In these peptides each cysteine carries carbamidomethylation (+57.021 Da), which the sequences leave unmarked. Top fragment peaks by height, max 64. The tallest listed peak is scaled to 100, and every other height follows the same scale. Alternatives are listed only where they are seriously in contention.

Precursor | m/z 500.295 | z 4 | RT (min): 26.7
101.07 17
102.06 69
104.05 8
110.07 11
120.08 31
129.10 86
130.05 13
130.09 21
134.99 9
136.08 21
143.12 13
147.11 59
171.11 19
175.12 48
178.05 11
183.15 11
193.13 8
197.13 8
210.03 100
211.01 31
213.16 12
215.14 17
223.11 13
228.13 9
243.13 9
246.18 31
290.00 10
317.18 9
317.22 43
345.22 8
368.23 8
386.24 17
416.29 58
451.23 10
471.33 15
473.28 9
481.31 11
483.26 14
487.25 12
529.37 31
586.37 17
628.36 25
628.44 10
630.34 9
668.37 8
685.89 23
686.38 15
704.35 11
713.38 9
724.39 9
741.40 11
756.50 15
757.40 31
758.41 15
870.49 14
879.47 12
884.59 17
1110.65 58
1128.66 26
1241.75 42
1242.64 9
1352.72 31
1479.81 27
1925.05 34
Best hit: KIGSLEEIEDKQVLVAVK, 99%
Calculated mass: 1997.1409 Da; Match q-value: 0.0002; Neutral mass: 1997.151 Da
Peak labels: y1-H2O 129.10; immonium E 102.06; y1 147.11; y10-H2O 1110.65; y4 416.29; y3 317.22; y11 1241.75; b12-H2O 1352.72; b7 757.40; y5 529.37; y2 246.18; y10 1128.66; b6 628.36; y12++ 685.89; y1-NH3 130.09; IG internal 171.11; b4 386.24; LE-CO internal 215.14; immonium Q 101.07; y8 884.59; y7 756.50; b8 870.49; IG-CO internal 143.12; VL internal 213.16; y13-H2O++ 741.40; b5-H2O 481.31; y6 628.44; QV internal 228.13; LE internal 243.13; b11 1242.64; b4-H2O 368.23

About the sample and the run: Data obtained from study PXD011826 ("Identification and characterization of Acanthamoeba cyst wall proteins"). The specimen is from Acanthamoeba castellanii str. Neff. Protease: trypsin.